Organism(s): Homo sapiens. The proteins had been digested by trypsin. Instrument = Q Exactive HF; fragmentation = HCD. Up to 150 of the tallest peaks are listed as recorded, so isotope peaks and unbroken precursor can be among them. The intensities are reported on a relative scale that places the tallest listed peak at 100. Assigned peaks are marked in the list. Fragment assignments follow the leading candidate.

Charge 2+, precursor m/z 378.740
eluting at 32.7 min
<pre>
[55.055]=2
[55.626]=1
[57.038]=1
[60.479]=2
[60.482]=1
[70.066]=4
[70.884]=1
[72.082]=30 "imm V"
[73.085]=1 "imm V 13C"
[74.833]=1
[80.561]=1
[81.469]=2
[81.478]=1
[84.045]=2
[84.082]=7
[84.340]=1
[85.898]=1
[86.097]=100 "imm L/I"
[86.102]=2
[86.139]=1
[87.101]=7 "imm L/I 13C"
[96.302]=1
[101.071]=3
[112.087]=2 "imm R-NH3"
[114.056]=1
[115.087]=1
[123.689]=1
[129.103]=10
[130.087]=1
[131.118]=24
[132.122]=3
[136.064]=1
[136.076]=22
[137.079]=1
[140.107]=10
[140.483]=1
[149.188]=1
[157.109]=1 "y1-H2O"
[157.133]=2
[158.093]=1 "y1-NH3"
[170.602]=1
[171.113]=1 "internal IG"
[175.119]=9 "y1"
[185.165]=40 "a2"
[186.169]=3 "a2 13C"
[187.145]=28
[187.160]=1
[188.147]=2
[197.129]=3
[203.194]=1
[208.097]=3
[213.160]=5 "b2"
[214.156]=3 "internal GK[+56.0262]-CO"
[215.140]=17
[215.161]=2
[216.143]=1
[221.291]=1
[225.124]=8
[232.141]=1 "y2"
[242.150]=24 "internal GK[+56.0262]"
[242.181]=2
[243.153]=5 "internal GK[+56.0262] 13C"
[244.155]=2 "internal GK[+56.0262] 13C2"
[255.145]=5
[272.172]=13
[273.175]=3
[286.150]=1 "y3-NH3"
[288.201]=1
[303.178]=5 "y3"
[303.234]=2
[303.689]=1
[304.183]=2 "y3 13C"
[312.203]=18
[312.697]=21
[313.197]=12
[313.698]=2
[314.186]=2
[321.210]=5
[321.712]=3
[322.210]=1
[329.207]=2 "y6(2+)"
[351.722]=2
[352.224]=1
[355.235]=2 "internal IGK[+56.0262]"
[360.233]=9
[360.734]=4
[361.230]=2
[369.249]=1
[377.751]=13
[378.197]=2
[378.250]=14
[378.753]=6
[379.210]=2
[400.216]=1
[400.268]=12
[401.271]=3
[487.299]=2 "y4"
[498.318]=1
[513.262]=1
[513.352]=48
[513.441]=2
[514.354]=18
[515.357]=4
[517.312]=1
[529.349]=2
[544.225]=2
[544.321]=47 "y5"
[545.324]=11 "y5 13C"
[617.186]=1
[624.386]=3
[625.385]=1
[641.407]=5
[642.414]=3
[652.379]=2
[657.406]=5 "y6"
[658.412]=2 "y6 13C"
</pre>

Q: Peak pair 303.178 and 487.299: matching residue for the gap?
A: For a gap of 184.121, the match is lysine (K) with propionylation, with residue mass 184.121.

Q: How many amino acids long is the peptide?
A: Residues: 7.

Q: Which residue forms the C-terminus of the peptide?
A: R, arginine.

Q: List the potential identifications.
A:
1. VIGK[+56.0262]AGR [good, 90%]